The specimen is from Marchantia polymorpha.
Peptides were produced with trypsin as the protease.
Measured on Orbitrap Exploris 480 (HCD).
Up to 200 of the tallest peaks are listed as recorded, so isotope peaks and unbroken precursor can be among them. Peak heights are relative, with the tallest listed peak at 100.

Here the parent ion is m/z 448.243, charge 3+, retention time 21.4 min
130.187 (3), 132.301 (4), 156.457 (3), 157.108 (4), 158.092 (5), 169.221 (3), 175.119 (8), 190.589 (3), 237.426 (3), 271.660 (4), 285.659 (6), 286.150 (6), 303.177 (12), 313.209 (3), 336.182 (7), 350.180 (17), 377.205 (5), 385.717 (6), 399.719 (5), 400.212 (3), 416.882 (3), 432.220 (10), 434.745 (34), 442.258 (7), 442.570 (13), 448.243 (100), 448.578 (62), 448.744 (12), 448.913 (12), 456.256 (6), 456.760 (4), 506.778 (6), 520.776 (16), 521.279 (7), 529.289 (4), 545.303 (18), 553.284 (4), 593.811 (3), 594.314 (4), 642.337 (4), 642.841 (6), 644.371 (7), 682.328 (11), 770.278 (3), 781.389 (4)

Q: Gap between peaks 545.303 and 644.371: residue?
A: The step is 99.068; valine (V) has residue mass 99.068 and matches it.

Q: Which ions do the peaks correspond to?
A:
175.12 y1
303.18 y2
432.22 y3
545.30 y4
644.37 y5
593.81 y9 2+
313.21 b2
157.11 b2 2+
285.66 b4 2+
350.18 b5 2+
456.26 b7 2+
520.78 b8 2+
158.09 y1-NH3
286.15 y2-NH3
553.28 b4-NH3
682.33 b5-NH3
781.39 b6-NH3
442.57 precursor-NH3 3+
448.24 precursor 3+
448.58 precursor 3+ iso1
448.91 precursor 3+ iso2
456.76 b7 2+ iso1
521.28 b8 2+ iso1
594.31 y9 2+ iso1

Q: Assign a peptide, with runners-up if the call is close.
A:
#1 RRQEEVLEQR | high, 99%

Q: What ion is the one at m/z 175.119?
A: What appears at m/z 175.119 is y1, namely the last residue (R), charge 1+.

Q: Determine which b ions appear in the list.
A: b2, b4, b5, b7 and b8.